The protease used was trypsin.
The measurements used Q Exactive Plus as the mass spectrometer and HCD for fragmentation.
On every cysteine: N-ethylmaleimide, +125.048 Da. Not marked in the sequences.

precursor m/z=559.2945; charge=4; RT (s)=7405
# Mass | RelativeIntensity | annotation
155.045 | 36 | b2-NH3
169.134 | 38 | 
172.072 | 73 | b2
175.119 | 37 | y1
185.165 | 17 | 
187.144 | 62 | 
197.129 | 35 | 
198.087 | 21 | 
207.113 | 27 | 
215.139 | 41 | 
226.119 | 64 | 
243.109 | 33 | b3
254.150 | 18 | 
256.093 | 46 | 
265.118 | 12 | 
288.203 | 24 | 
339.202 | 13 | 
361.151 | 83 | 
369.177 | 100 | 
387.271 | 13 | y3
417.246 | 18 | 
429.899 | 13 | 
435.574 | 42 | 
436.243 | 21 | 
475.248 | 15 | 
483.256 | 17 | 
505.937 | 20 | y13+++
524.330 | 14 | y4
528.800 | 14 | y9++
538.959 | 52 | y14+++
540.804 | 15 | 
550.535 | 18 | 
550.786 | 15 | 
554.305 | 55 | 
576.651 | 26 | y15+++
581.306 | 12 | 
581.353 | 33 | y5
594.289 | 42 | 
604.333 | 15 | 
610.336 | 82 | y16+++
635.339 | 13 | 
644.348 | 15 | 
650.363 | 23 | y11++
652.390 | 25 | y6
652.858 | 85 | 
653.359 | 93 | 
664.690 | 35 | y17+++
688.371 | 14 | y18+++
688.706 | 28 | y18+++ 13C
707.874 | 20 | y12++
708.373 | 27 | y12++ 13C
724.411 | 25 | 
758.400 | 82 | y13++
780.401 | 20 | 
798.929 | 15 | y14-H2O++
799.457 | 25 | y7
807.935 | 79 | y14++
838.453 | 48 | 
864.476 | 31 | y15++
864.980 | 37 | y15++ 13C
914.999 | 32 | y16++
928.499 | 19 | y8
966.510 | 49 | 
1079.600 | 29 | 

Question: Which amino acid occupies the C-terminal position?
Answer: Arginine, i.e. R.

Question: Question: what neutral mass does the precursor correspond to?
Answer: Applying (m/z − 1.00728) × 4 yields 2233.149 Da.

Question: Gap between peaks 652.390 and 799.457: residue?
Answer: Subtraction gives 147.067, which matches the residue mass of phenylalanine (F) (147.068).

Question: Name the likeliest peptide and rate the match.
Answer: GNAYTLVTDKDKEFAGHLVR - 99%